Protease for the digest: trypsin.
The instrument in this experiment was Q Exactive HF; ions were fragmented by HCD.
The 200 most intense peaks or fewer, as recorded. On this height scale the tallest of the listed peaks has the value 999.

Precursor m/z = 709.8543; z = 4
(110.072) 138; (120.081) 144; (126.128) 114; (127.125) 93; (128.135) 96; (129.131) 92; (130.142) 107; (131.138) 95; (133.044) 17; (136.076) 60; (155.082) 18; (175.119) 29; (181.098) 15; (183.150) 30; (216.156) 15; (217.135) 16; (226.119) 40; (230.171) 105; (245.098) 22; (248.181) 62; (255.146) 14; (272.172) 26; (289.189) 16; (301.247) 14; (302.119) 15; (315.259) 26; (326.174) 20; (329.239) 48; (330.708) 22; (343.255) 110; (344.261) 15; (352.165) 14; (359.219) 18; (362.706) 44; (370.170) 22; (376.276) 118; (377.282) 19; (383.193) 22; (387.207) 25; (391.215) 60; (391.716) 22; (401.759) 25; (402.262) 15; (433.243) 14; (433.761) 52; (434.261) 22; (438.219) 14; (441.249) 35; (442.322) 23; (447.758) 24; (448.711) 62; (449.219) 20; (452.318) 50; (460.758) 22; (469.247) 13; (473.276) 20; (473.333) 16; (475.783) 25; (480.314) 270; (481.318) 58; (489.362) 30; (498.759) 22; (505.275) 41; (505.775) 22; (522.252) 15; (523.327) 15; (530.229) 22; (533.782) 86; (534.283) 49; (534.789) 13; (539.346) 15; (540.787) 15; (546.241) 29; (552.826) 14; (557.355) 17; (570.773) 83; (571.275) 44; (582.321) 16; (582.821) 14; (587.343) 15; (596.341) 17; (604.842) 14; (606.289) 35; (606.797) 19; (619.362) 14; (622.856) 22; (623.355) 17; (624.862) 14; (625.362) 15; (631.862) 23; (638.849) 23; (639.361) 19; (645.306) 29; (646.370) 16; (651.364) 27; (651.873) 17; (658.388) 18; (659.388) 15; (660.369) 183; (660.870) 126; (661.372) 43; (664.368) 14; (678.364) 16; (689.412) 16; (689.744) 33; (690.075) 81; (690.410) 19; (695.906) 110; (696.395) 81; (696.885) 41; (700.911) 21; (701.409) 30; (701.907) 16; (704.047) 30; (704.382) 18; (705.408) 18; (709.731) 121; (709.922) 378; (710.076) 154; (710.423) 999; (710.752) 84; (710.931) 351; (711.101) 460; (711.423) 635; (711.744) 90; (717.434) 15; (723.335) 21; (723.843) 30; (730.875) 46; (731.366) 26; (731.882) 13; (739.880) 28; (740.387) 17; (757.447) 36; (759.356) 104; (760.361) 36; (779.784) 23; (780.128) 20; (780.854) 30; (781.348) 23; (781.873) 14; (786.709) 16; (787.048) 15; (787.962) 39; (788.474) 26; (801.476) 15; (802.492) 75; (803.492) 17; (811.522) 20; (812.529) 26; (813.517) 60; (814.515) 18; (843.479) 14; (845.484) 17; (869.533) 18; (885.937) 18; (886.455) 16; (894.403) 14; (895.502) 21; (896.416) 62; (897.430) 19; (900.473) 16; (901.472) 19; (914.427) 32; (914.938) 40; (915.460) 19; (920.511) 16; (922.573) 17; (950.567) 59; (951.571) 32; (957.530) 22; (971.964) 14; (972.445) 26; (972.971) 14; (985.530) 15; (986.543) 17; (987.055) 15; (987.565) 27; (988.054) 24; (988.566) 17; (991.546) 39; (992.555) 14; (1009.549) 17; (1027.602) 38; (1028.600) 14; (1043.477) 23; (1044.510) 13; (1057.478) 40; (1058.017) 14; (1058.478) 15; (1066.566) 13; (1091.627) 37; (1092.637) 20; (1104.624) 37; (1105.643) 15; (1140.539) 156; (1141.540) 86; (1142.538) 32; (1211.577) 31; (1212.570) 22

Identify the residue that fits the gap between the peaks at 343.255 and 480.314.
gap=137.059; residue=histidine (H); residue mass=137.059

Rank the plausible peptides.
(tmt)-LHPM(ox)GIDGPIDSFAPFHNVNC(cam)PR (confidence 0.99)

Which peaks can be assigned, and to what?
110.072 imm H; 120.081 imm F; 126.128 tag reporter; 127.125 tag reporter; 128.135 tag reporter; 129.131 tag reporter; 130.142 tag reporter; 131.138 tag reporter; 133.044 imm C(cam); 155.082 GP internal; 175.119 y1; 230.171 intact tag; 245.098 PM(ox) internal; 255.146 y2-NH3; 272.172 y2; 289.189 b3++; 302.119 PM(ox)G internal; 315.259 a1; 326.174 PID internal; 343.255 b1; 344.261 b1 isotope; 362.706 b4++; 383.193 IDGP internal; 391.215 b5++; 391.716 b5++ isotope; 447.758 b6++; 448.711 y7++; 452.318 a2; 480.314 b2; 481.318 b2 isotope; 505.275 b7++; 505.775 b7++ isotope; 522.252 y8++; 530.229 PM(ox)GID internal; 533.782 b8++; 534.283 b8++ isotope; 534.789 b8++ 2nd isotope; 546.241 y4; 570.773 y9++; 571.275 y9++ isotope; 606.289 y10++; 638.849 b10++; 723.335 y12++; 723.843 y12++ isotope; 730.875 b12-H2O++; 731.366 b18+++; 739.880 b12++; 740.387 b12++ isotope; 759.356 y6; 760.361 y6 isotope; 780.854 y13++; 896.416 y7; 914.427 y16++; 1043.477 y8; 1066.566 b8; 1140.539 y9; 1141.540 y9 isotope; 1142.538 y9 2nd isotope; 1211.577 y10; 1212.570 y10 isotope